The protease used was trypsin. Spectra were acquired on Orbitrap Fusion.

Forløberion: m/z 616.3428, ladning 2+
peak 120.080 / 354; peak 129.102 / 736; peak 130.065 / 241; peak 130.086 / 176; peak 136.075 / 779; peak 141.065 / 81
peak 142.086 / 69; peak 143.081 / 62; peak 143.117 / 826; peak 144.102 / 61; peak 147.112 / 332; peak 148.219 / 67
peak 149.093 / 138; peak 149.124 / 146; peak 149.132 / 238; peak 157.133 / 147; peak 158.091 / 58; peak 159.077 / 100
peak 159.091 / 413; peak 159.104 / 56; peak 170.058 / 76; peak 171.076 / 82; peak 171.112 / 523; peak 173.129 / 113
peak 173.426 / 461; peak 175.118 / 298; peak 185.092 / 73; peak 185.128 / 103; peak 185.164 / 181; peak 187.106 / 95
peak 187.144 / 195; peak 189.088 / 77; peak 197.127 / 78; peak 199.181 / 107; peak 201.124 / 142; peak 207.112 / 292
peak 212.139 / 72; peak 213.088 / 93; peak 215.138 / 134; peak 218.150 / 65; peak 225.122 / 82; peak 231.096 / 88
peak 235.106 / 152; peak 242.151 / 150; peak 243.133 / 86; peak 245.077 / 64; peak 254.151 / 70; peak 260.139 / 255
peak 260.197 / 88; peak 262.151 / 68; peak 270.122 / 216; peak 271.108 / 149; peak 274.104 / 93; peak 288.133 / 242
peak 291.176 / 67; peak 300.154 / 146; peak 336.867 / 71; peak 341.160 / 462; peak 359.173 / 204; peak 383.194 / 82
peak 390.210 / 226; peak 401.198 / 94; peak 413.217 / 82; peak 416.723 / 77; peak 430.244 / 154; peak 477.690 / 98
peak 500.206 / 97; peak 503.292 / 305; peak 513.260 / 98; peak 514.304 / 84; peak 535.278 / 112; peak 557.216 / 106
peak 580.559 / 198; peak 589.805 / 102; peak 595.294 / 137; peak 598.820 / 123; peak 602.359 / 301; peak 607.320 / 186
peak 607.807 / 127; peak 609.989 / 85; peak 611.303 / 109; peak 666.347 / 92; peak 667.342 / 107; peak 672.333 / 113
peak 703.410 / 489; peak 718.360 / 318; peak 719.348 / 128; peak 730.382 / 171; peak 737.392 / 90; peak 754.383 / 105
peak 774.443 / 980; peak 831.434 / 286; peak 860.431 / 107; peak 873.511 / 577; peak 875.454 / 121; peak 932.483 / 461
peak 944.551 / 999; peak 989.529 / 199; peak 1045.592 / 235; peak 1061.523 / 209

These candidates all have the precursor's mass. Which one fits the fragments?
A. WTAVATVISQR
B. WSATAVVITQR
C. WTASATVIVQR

Final answer: A, WTAVATVISQR. How many b and y ions does each candidate match? 11 for A, 2 for B and 6 for C.

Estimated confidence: 0.99
Peaks accounted for: y(1)-17 (158.091) | imm W (159.091) | y(1) (175.118) | int AVA (242.151) | a(2) (260.139) | b(2)-18 (270.122) | b(2) (288.133) | b(3)-18 (341.160) | b(3) (359.173) | y(3) (390.210) | y(4) (503.292) | y(10)-18(2+) (514.304) | y(5) (602.359) | y(6) (703.410) | y(7) (774.443) | y(8) (873.511) | y(9) (944.551) | y(10) (1045.592)